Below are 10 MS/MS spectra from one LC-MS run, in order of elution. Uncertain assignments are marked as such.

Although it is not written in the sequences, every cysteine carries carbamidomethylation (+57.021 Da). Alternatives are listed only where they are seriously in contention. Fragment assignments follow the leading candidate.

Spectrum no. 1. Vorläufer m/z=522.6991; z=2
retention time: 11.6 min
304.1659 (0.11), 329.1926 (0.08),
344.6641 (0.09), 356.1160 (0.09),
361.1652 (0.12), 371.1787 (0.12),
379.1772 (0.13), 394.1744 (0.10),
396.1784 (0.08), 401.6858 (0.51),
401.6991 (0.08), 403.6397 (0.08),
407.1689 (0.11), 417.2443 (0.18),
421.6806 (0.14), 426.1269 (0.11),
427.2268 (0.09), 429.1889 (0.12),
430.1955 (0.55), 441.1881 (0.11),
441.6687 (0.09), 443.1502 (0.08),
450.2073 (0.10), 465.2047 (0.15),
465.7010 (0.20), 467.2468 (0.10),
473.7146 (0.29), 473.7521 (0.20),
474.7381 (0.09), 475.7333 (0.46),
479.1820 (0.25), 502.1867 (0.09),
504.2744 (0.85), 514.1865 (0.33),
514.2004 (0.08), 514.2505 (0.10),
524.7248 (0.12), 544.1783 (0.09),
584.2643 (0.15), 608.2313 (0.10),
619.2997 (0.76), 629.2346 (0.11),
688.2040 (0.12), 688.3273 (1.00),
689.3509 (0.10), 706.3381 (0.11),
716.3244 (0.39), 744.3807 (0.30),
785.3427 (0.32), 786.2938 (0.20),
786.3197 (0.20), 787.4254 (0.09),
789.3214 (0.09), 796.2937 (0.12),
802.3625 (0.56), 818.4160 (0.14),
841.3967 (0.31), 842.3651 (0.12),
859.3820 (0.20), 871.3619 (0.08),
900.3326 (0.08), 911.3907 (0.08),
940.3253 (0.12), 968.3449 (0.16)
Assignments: y2 (304.1659) | y3 (417.2443) | y4 (504.2744) | y5 (619.2997) | y6 (786.2938) | y7 (900.3326) | y8^2 (479.1820) | y6-H3PO4 (688.3273) | y6-H3PO4^2 (344.6641) | y7-H3PO4 (802.3625) | y7-H3PO4^2 (401.6858) | y7-H2O^2 (441.6687) | y8-H3PO4 (859.3820) | y8-NH3 (940.3253) | y8-H3PO4^2 (430.1955) | b5-H3PO4 (443.1502) | p-H3PO4^2 (473.7146) | p-NH3^2 (514.1865)
First choice: SGNS[Phospho]DSIER
Chance of being right: 0.99
Modifications: phosphorylation on S4
Taxon: Homo sapiens
Neutral mass: 1043.384 Da

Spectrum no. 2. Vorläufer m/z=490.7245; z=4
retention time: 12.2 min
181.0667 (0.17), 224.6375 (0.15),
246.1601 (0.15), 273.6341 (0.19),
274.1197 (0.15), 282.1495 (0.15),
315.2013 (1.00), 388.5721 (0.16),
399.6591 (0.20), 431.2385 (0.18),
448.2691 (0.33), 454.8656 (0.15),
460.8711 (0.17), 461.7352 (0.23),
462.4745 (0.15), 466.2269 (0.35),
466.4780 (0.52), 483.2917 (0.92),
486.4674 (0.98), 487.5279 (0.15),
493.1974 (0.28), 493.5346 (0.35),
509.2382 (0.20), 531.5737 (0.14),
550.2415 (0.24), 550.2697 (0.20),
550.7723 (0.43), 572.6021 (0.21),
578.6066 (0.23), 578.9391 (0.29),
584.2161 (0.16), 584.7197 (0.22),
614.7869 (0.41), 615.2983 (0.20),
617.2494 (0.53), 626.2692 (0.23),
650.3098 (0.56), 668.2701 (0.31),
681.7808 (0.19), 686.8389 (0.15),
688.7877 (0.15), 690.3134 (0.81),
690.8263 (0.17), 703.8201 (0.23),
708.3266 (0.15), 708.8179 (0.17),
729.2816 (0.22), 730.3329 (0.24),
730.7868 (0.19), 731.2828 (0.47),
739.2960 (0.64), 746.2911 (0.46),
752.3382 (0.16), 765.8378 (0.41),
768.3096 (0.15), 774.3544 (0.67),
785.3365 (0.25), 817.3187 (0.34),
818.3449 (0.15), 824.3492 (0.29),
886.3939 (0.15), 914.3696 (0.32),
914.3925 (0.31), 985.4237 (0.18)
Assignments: y3 (315.2013) | y5 (483.2917) | y10^2 (550.2697) | y11^2 (614.7869) | y12^2 (650.3098) | b11^2 (681.7808) | b11^3 (454.8656) | b12^2 (739.2960) | b12^3 (493.1974) | b4-H3PO4 (448.2691) | b4-H3PO4^2 (224.6375) | b5-H3PO4^2 (282.1495) | b12-H3PO4^2 (690.3134) | b12-NH3^2 (730.7868) | b14-H3PO4^2 (774.3544) | p-H3PO4^4 (466.2269) | p-NH3^4 (486.4674) | p-H3PO4^4 13C (466.4780) | b12^3 13C (493.5346)
First choice: KLS[Phospho]HDAESEREDPAPAK
Chance of being right: 0.90
Modifications: phosphorylation on S3
Taxon: Homo sapiens
Neutral mass: 1958.869 Da

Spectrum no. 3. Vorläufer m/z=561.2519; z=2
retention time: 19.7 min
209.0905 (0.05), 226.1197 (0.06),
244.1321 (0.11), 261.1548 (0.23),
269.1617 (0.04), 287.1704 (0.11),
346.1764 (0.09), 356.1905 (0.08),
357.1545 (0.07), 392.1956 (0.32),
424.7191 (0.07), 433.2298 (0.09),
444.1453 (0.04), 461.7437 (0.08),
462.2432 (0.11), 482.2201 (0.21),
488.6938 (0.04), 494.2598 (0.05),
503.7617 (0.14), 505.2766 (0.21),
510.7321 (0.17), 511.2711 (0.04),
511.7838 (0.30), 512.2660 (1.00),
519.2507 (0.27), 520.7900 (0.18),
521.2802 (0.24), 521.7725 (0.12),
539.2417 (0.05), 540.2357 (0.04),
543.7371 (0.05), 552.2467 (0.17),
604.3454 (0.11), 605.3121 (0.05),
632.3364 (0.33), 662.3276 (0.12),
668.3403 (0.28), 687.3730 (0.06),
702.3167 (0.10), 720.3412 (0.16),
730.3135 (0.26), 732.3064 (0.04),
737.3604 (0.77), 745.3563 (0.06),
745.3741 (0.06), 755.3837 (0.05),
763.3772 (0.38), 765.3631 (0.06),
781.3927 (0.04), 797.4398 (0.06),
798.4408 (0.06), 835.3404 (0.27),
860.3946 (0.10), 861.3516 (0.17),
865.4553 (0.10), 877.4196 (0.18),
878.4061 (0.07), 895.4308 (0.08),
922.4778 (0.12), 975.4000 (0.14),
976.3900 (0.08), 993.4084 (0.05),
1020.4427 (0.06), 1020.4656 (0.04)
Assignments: y2 (261.1548) | y3 (392.1956) | y4 (505.2766) | y5 (668.3403) | y6 (835.3404) | y7^2 (482.2201) | y8 (1020.4656) | y8^2 (510.7321) | b3 (287.1704) | b6 (730.3135) | b7 (861.3516) | b8 (975.4000) | y2-NH3 (244.1321) | y6-H3PO4 (737.3604) | y7-H3PO4 (865.4553) | y7-H3PO4^2 (433.2298) | y8-H3PO4 (922.4778) | y8-H3PO4^2 (461.7437) | b3-H2O (269.1617) | b4-H3PO4 (356.1905) | b5-H3PO4 (519.2507) | b6-H3PO4 (632.3364) | b7-H3PO4 (763.3772) | b8-H3PO4 (877.4196) | a6 (702.3167) | p-H3PO4^2 (512.2660) | p-H2O^2 (552.2467)
First choice: TGKS[Phospho]YLMNK
Chance of being right: 0.99
Modifications: phosphorylation on S4
Neutral mass: 1120.489 Da

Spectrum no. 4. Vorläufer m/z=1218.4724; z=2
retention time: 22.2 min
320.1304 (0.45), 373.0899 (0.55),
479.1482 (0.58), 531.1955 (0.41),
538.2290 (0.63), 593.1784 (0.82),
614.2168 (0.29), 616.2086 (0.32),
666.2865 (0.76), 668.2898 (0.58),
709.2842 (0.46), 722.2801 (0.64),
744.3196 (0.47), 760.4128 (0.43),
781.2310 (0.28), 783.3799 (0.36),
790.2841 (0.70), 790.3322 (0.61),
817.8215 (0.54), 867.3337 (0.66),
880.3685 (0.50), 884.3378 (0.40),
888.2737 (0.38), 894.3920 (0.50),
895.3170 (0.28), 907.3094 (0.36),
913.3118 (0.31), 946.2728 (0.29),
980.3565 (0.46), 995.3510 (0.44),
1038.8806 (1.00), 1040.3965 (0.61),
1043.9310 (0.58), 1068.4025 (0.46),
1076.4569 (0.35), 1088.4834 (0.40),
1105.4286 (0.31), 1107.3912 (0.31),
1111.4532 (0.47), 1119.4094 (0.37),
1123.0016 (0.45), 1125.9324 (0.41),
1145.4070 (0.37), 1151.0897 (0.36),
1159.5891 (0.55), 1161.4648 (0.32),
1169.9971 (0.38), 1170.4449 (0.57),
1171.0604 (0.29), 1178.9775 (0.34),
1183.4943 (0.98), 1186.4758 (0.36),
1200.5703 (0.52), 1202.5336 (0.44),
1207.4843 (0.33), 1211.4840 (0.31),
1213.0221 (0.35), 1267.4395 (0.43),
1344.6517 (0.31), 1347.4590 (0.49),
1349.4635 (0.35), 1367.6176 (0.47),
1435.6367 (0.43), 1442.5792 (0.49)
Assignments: y4 (538.2290) | y5 (666.2865) | y7 (894.3920) | y10 (1183.4943) | y13 (1442.5792) | b6 (593.1784) | b7-CH4SO (616.2086)
First choice: M[Oxidation]GSDGESDQASATSSDEVQS[Phospho]PVR
Chance of being right: 0.90
Modifications: oxidation on M1 and phosphorylation on S20
Taxon: Homo sapiens
Neutral mass: 2434.930 Da

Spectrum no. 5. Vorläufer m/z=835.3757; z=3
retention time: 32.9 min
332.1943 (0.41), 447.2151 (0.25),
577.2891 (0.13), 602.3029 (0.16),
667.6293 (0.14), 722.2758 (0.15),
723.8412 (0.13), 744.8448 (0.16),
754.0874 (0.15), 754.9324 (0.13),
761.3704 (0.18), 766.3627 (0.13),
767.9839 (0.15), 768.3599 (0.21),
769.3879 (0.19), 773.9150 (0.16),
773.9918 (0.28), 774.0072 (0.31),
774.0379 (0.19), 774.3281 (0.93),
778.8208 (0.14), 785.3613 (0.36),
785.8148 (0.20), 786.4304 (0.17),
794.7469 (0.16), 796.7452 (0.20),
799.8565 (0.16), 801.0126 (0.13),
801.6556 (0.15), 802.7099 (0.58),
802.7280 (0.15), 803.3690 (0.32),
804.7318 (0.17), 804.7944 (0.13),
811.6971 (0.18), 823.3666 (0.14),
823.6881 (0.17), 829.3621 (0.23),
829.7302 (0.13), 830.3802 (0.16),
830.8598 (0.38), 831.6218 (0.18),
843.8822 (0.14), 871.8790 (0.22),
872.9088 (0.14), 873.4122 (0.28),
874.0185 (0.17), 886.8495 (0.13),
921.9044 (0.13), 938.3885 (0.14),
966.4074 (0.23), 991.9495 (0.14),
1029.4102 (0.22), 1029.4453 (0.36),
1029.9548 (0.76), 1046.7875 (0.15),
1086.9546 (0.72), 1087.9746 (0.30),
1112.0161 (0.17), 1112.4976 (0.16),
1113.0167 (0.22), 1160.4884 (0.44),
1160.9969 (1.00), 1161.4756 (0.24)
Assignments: y16^2 (921.9044) | y19^2 (1029.4453) | y20^2 (1086.9546) | y21^2 (1160.4884) | y21^3 (773.9918) | b3 (332.1943) | b4 (447.2151) | y16-H3PO4^2 (872.9088) | p-H3PO4^3 (802.7099) | p-H2O^3 (829.3621) | y16-H3PO4^2 13C (873.4122) | y19^2 13C (1029.9548) | y21^2 13C (1160.9969)
First choice: AIFDGASTPTHHLSLHS[Phospho]DDSSTK
Chance of being right: 0.30
Not ruled out: AIFDGASTPTHHLS[Phospho]LHSDDSSTK - 0.25
Neutral mass: 2503.105 Da

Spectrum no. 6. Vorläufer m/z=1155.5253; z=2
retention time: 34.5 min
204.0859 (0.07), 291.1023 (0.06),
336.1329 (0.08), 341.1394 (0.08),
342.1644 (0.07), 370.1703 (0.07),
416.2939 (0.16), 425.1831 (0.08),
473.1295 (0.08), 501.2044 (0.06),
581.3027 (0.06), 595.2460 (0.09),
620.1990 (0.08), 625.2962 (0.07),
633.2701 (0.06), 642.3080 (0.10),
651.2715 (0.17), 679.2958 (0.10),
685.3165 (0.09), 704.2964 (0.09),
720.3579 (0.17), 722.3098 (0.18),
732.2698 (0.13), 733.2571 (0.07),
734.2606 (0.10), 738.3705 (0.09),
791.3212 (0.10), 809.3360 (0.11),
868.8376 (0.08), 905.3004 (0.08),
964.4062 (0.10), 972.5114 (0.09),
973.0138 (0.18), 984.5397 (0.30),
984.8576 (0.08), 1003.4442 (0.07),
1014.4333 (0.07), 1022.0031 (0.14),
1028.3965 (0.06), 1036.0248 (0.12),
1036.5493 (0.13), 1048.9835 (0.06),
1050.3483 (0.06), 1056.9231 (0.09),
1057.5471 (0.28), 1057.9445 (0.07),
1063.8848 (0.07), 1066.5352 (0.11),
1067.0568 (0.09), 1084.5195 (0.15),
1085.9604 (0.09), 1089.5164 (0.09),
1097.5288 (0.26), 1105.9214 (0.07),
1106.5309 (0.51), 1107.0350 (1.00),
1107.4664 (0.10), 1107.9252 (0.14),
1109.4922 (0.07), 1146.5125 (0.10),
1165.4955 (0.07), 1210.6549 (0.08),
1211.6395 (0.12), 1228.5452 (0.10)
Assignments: y3 (416.2939) | y8 (984.5397) | y10 (1210.6549) | b6 (722.3098) | y17-H3PO4^2 (972.5114) | b6-H2O (704.2964) | b7-H3PO4 (738.3705) | b11-H3PO4 (1228.5452) | p-H3PO4^2 (1106.5309) | p-H2O^2 (1146.5125) | y17-H3PO4^2 13C (973.0138) | p-H3PO4^2 13C (1107.0350)
First choice: TS[Phospho]PLKDNPS[Phospho]PEPQLDDIKR
Chance of being right: 0.70
Not ruled out: T[Phospho]SPLKDNPS[Phospho]PEPQLDDIKR - 0.20
Taxon: Homo sapiens
Neutral mass: 2309.036 Da

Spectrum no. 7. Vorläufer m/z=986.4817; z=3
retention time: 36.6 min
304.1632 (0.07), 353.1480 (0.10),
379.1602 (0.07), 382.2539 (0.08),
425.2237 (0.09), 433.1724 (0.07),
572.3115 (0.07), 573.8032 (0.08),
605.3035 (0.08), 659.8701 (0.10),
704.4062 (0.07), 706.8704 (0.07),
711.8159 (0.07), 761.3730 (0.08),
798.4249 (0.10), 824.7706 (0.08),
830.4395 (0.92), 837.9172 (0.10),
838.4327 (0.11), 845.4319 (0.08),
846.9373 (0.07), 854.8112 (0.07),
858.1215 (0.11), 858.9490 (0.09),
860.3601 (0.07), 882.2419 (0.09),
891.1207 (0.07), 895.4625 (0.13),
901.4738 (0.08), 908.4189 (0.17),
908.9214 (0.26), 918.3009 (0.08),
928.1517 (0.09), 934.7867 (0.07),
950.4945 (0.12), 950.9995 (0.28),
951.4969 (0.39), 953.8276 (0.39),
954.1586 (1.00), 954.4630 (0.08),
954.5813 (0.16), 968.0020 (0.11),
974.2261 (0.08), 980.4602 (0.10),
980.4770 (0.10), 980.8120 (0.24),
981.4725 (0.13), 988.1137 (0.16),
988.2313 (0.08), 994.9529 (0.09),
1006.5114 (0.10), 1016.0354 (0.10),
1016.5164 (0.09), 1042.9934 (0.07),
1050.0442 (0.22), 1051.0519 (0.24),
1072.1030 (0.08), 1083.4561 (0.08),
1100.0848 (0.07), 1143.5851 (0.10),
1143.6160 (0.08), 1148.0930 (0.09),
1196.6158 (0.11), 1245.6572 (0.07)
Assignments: y2 (304.1632) | y10 (1143.5851) | y10^2 (572.3115) | y15^2 (837.9172) | y17^2 (950.4945) | y19^2 (1050.0442) | y21^2 (1148.0930) | y22^2 (1196.6158) | b8-H3PO4 (761.3730) | b17-H3PO4^2 (858.9490) | p-H3PO4^3 (953.8276) | p-H2O^3 (980.4770) | p-NH3^3 (980.8120) | p-H3PO4^3 13C (954.1586)
First choice: ASET[Phospho]PPPVAQPKPEAPHPGLETTLQER
Chance of being right: 0.70
Not ruled out: AS[Phospho]ETPPPVAQPKPEAPHPGLETTLQER - 0.20
Taxon: Homo sapiens
Neutral mass: 2956.423 Da

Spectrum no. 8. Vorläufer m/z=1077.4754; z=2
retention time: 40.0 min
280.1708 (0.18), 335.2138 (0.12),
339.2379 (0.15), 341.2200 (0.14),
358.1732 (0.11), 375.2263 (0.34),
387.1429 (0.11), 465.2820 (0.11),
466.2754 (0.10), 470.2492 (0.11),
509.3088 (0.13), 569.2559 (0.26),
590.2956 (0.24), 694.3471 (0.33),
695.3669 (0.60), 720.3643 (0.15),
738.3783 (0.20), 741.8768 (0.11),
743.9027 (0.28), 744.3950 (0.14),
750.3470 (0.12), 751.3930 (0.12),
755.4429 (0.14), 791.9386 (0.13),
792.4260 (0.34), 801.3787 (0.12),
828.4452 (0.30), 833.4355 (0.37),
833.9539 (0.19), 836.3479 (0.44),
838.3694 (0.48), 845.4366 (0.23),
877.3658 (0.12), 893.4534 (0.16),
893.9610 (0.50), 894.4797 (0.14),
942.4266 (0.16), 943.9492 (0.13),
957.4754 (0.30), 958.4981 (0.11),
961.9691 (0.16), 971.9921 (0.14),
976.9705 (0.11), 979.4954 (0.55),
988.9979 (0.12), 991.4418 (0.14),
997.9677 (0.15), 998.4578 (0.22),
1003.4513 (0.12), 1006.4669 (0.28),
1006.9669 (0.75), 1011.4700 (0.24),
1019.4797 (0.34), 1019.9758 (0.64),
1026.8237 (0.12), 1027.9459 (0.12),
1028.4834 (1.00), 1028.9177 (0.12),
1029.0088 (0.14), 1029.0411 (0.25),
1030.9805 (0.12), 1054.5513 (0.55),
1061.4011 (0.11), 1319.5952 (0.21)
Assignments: y3 (375.2263) | y7 (828.4452) | y8 (957.4754) | y9 (1054.5513) | y14^2 (838.3694) | b7 (836.3479) | y16-H3PO4^2 (894.4797) | b5-H3PO4 (509.3088) | b7-H3PO4 (738.3783) | p-H3PO4^2 (1028.4834) | int PLK (339.2379) | int KDN (358.1732) | int PQLDD (569.2559)
First choice: T[Phospho]SPLKDNPS[Phospho]PEPQLDDIK
Chance of being right: 0.75
Not ruled out: TS[Phospho]PLKDNPS[Phospho]PEPQLDDIK - 0.15
Taxon: Homo sapiens
Neutral mass: 2152.936 Da

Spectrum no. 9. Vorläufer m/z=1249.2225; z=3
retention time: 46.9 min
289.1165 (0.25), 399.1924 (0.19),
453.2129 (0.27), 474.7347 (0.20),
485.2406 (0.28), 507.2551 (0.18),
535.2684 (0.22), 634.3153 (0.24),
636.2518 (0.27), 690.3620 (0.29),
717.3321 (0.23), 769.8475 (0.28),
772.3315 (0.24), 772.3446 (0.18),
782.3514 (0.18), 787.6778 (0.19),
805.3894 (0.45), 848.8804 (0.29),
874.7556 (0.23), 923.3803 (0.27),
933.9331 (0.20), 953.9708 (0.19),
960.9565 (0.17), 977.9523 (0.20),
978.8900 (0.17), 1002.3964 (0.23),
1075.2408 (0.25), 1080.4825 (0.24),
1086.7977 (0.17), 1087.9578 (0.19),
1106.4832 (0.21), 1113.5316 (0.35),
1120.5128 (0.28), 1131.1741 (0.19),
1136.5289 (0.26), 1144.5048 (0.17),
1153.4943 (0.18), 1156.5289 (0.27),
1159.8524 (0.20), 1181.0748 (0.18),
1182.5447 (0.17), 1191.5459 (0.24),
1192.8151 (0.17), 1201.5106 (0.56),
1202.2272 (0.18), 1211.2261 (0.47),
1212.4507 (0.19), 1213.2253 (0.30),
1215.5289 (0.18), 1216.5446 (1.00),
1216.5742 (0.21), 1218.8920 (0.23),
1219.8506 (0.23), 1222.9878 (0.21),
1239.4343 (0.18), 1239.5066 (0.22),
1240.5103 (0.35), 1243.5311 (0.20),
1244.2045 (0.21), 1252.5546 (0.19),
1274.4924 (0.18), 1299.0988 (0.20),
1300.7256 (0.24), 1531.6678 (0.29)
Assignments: y6 (690.3620) | y7 (805.3894) | y12 (1252.5546) | b23^2 (1153.4943) | b9-H3PO4 (772.3446) | b18-H3PO4^2 (848.8804) | b22-H2O^2 (1087.9578) | p-H3PO4^3 (1216.5446) | p-NH3^3 (1243.5311)
First choice: T[Phospho]ASAGTVSDAEVHSISNSSHSSITSAASSMDSLDIDK
Chance of being right: 0.15
Not ruled out: TAS[Phospho]AGTVSDAEVHSISNSSHSSITSAASSMDSLDIDK - 0.10; TASAGTVS[Phospho]DAEVHSISNSSHSSITSAASSMDSLDIDK - 0.10; TASAGT[Phospho]VSDAEVHSISNSSHSSITSAASSMDSLDIDK - 0.05
Neutral mass: 3744.646 Da

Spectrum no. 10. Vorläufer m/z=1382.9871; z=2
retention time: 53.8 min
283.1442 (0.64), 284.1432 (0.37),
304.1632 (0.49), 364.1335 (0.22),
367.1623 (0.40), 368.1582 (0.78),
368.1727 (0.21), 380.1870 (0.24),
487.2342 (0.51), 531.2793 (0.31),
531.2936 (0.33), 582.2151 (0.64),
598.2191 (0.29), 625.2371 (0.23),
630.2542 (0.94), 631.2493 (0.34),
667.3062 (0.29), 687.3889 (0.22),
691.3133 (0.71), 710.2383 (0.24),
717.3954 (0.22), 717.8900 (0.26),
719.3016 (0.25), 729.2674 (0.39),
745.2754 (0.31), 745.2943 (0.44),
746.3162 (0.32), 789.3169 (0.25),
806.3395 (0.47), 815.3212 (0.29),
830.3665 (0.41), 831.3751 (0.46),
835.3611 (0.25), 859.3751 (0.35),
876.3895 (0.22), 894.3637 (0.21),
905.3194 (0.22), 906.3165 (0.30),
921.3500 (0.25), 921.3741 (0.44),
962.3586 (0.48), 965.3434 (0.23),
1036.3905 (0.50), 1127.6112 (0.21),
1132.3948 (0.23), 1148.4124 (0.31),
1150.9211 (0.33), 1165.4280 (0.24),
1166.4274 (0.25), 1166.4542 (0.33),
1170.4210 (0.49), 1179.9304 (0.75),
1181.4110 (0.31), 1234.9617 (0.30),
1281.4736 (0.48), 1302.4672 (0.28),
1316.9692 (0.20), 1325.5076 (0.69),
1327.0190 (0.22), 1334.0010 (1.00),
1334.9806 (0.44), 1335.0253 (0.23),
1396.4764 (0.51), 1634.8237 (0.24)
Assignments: y2 (304.1632) | y4 (531.2936) | y5 (691.3133) | y6 (806.3395) | y7 (921.3741) | y8 (1036.3905) | y9 (1165.4280) | b3 (368.1582) | b5 (630.2542) | b6 (745.2754) | y6-NH3 (789.3169) | y9-NH3 (1148.4124) | y15-H3PO4^2 (905.3194) | a2 (283.1442) | p-H3PO4^2 (1334.0010) | y9 13C (1166.4274)
First choice: YFGFDDLSES[Phospho]EDDEDDDCQVER
Chance of being right: 0.60
Not ruled out: YFGFDDLS[Phospho]ESEDDEDDDCQVER - 0.40
Taxon: Homo sapiens
Neutral mass: 2763.960 Da

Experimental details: organism=Homo sapiens. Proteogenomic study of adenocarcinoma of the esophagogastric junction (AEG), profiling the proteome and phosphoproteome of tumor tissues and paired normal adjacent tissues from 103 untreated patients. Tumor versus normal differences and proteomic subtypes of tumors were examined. Cleavage enzyme: trypsin. For these measurements the instrument was autoflex.